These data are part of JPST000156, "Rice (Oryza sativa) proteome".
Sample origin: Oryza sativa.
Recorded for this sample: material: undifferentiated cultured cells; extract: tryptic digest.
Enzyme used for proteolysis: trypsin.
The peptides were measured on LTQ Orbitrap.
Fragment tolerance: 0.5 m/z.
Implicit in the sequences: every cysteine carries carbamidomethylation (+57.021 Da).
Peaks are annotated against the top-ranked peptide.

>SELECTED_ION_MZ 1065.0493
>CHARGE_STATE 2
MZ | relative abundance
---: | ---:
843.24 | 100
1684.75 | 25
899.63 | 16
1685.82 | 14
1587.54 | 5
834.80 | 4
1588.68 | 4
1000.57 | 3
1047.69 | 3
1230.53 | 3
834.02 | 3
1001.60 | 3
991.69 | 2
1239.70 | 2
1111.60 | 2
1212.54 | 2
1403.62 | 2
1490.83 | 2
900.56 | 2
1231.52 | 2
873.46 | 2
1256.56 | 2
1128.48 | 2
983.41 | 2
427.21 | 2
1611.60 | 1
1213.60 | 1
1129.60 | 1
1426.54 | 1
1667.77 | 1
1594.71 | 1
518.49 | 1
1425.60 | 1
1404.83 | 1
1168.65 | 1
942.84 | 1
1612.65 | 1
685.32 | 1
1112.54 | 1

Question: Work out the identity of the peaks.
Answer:
843.24 → y15(2+)
1684.75 → y15
899.63 → y16(2+) or y8
1685.82 → y15 13C
1587.54 → y14
1588.68 → y14 13C
1000.57 → y9
1230.53 → b11
834.02 → y15-18(2+)
991.69 → y18(2+)
1239.70 → y11-17
1231.52 → b11 13C

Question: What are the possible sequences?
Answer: FPSLPPSFQQTPNAVEELK, 0.99

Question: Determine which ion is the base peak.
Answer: That peak, m/z 843.24, is y15(2+): the last 15 residues (PPSFQQTPNAVEELK), charge 2+.

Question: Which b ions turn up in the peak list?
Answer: b11.

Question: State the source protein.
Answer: 26S proteasome regulatory particle non-ATPase subunit12 (Os07g0435100, B9FWY1), residues 41 to 59.